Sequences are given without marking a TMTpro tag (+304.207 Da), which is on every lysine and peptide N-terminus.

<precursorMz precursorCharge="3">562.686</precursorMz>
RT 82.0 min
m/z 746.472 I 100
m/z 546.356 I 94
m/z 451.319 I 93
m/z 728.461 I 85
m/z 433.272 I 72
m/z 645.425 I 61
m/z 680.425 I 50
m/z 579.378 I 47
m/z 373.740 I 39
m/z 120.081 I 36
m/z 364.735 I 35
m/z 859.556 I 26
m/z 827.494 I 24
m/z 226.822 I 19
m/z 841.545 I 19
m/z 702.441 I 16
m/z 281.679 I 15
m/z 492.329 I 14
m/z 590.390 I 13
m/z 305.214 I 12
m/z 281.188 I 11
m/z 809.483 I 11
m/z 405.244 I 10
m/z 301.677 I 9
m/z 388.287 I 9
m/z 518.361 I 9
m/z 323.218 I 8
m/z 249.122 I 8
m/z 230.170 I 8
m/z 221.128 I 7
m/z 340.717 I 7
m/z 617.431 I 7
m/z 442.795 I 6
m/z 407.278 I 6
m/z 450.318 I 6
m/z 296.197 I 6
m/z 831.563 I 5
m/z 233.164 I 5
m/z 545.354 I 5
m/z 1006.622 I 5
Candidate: QLVTIFTQK (99%)
Modifications: only the fixed ones
Theoretical neutral mass: 1685.0373 Da
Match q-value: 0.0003
Protein: General secretory pathway protein K (Bd1587, Q6MMN9)
Organism: Bdellovibrio bacteriovorus
Measured neutral mass: 1685.036 Da
Order not fixed by the main ion series: none
Peak annotations:
m/z 746.472 I 100 b4
m/z 546.356 I 94 b2
m/z 451.319 I 93 y1
m/z 728.461 I 85 b4-18
m/z 433.272 I 72 b1
m/z 645.425 I 61 b3
m/z 680.425 I 50 y3
m/z 579.378 I 47 y2
m/z 373.740 I 39 ?
m/z 120.081 I 36 imm(F)
m/z 364.735 I 35 ?
m/z 859.556 I 26 b5
m/z 827.494 I 24 y4
m/z 226.822 I 19 ?
m/z 841.545 I 19 b5-18
m/z 702.441 I 16 ?
m/z 281.679 I 15 y2-17^2+
m/z 492.329 I 14 ?
m/z 590.390 I 13 ?
m/z 305.214 I 12 intact tag
m/z 281.188 I 11 ?
m/z 809.483 I 11 y4-18
m/z 405.244 I 10 y4-18^2+
m/z 301.677 I 9 ?
m/z 388.287 I 9 ?
m/z 518.361 I 9 a2
m/z 323.218 I 8 ?
m/z 249.122 I 8 internal FT
m/z 230.170 I 8 ?
m/z 221.128 I 7 internal FT-28
m/z 340.717 I 7 y3^2+
m/z 617.431 I 7 a3
m/z 442.795 I 6 ?
m/z 407.278 I 6 ?
m/z 450.318 I 6 ?
m/z 296.197 I 6 ?
m/z 831.563 I 5 a5
m/z 233.164 I 5 ?
m/z 545.354 I 5 ?
m/z 1006.622 I 5 b6

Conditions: Derived from Bdellovibrio bacteriovorus HD100. Sample details: strain: HD100 and K-12 MG1655; material: cell pellet; genotype: wild type; medium: Ca/HEPES buffer. Proteins were cut into peptides with trypsin. Data were collected on Orbitrap Fusion Lumos.